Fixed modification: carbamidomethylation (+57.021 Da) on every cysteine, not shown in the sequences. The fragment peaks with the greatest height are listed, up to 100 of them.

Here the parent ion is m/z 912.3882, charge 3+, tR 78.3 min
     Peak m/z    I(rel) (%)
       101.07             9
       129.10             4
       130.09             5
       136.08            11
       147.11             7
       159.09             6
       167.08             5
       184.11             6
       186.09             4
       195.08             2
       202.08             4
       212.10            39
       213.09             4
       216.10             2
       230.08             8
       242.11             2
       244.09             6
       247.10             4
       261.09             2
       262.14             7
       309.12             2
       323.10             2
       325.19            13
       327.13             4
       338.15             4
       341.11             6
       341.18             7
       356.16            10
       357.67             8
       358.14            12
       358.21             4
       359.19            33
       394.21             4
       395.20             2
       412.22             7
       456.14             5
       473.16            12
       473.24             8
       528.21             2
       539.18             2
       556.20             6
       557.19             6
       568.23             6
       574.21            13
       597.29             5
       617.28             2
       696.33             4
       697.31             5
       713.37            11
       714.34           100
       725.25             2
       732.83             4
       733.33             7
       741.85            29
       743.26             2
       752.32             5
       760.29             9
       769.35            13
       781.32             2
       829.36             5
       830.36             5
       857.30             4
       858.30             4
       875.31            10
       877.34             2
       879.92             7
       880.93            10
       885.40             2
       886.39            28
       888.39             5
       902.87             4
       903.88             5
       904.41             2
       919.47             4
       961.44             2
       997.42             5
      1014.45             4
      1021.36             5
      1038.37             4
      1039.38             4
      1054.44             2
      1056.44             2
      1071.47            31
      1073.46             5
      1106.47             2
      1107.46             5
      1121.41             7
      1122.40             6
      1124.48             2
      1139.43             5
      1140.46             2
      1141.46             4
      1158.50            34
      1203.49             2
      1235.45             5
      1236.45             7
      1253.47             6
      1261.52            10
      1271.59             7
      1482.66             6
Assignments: 101.07 = immonium Q | 129.10 = y1-18 | 130.09 = y1-17 | 136.08 = immonium Y | 147.11 = y1 | 159.09 = immonium W | 184.11 = internal-NP-28 | 186.09 = internal-GQ | 202.08 = a2 | 212.10 = internal-NP | 213.09 = internal-DP | 216.10 = internal-TN | 230.08 = b2 | 242.11 = internal-PGS | 244.09 = internal-DQ | 262.14 = y2 | 325.19 = internal-PNL | 327.13 = internal-NPN(+0.98) | 341.11 = b3-17 | 341.18 = y3-18 | 356.16 = internal-PGSN | 357.67 = y7^2 | 358.14 = b3 | 359.19 = y3 | 412.22 = internal-PNLS | 456.14 = b4-17 | 473.16 = b4 | 473.24 = y4 | 556.20 = b5-18 | 557.19 = b5-17 | 568.23 = internal-PGSNPN(+0.98) | 574.21 = b5 | 617.28 = y6 | 696.33 = y7-18 | 697.31 = y7-17 | 714.34 = y7 | 732.83 = y15-18^2 | 733.33 = y15-17^2 | 741.85 = y15^2 | 743.26 = b6-17 | 760.29 = b6 | 829.36 = y8 | 830.36 = y8 M+1 | 857.30 = b7-18 | 858.30 = b7-18 M+1 | 875.31 = b7 | 886.39 = y9 | 997.42 = y10-17 | 1014.45 = y10 | 1021.36 = b8-17 | 1038.37 = b8 | 1039.38 = b8 M+1 | 1054.44 = y11-17 | 1071.47 = y11 | 1121.41 = b9-18 | 1122.40 = b9-17 | 1139.43 = b9 | 1158.50 = y12 | 1235.45 = b10-18 | 1236.45 = b10-17 | 1253.47 = b10 | 1271.59 = y13
Candidates:
1) NDQDTWDYTNPNLSGQGDPGSNPN(+0.98)K (confidence 98%)
Modified residues: deamidation on N24 | Elemental formula: C113H163N33O47 | Monoisotopic mass: 2734.1379 Da | Explained intensity: 80% | Bonds covered: 21 of 24 | Protein: Heterogeneous nuclear ribonucleoprotein L (HNRNPL, P14866) | Observed mass: 2734.143 Da

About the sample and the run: The sample was prepared from Homo sapiens. Sample details: method: Q Exactive, LC-MS/MS. The digesting enzyme was trypsin. Fragmentation type: HCD.